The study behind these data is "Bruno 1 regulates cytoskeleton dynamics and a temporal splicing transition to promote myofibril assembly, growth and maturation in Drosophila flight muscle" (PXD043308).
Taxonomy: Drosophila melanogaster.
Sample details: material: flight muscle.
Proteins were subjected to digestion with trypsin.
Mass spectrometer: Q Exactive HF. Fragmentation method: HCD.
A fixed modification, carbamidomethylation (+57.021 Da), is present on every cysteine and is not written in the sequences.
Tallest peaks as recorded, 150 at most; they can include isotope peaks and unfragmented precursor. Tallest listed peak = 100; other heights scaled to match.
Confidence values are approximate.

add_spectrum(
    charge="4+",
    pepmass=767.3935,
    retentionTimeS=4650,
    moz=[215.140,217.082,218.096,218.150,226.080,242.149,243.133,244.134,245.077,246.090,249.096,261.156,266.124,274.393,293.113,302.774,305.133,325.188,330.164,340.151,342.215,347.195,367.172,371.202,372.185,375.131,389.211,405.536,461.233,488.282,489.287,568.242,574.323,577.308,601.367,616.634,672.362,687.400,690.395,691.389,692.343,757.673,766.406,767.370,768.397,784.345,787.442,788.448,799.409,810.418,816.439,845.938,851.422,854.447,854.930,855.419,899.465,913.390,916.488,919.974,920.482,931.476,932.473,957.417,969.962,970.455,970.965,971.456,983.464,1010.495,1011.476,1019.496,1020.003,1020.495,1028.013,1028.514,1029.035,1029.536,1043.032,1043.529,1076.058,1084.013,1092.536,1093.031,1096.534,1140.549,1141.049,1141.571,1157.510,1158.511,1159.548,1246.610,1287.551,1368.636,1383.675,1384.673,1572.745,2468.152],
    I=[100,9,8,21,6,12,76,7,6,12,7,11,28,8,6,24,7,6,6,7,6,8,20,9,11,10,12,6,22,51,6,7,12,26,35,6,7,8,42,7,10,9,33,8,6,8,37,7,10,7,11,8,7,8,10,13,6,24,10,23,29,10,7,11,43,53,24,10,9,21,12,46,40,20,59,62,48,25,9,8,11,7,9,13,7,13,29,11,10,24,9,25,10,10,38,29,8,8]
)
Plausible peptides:
  HQTPIIYEGELQREEDVLEWLVQNK [99%]
PTMs: none; Theoretical neutral mass: 3065.5458 Da; Precursor mass error: -0.3 ppm; Explained intensity: 32%; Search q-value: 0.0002; Precursor neutral mass: 3065.545 Da
Explained peaks:
- y2, 261.156
- y3, 389.211
- y4, 488.282
- y5, 601.367
- y6, 787.442
- y7, 916.488
- y17 2+, 1043.032
- b2, 266.124
- b3, 367.172
- b5, 577.308
- b6, 690.395
- b16 2+, 969.962
- b17 2+, 1019.496
- y3-H2O, 371.202
- y3-NH3, 372.185
- y7-NH3, 899.465
- b2-NH3, 249.096
- b17-H2O 2+, 1010.495
- y4 13C, 489.287
- y6 13C, 788.448
- b16 2+ 13C, 970.455
- b16 2+ 13C2, 970.965
- b17 2+ 13C, 1020.003
- y17 2+ 13C, 1043.529